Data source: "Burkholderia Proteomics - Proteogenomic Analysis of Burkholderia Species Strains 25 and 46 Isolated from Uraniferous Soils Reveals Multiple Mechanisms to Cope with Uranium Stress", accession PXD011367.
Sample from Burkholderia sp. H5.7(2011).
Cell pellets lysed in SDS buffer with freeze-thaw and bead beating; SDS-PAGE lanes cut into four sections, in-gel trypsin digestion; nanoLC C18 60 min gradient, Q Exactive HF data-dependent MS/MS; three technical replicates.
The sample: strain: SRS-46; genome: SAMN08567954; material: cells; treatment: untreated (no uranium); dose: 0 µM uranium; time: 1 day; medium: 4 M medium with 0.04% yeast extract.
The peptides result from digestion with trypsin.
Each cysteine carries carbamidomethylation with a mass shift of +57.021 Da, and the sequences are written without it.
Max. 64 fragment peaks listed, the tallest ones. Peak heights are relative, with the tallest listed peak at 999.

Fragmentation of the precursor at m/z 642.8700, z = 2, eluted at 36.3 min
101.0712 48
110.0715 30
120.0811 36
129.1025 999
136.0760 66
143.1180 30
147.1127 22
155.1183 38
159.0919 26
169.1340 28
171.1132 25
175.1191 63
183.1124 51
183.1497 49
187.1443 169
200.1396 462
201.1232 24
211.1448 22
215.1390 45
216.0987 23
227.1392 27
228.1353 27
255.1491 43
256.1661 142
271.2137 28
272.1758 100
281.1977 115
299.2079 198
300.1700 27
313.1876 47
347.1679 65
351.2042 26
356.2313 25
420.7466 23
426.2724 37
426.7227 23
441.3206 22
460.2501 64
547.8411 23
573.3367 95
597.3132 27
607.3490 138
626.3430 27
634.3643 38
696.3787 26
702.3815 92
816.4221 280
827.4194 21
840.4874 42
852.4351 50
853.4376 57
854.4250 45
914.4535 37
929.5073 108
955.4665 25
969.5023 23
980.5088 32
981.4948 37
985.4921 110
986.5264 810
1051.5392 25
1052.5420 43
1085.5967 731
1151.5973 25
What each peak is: 347.17 y3 +RGD, 460.25 y4 +L, 573.34 y5 +L, 702.38 y6 +E, 816.42 y7 +N, 929.51 y8 +L, 986.53 y9 +G, 1085.60 y10 +V, 607.35 y11 2+ +K, 200.14 b2 +AK, 299.21 b3 +V, 356.23 b4 +G, 547.84 b10 2+, 969.50 y9-NH3, 183.11 b2-NH3, 281.20 b3-H2O, 271.21 a3, 143.12 int(GL-CO), 171.11 int(GL), 228.14 int(LN)
Top candidate: AKVGLNELLRGD (confidence 99%)
PTMs: none
Elemental formula: C55H97N17O18
Calculated monoisotopic mass: 1283.7197 Da
Mass error: +4.4 ppm
Explained intensity: 54%
Backbone bonds with an ion: 10 of 11
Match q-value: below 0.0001
Neutral mass: 1283.725 Da
Residues whose order the peaks leave open: G11-D12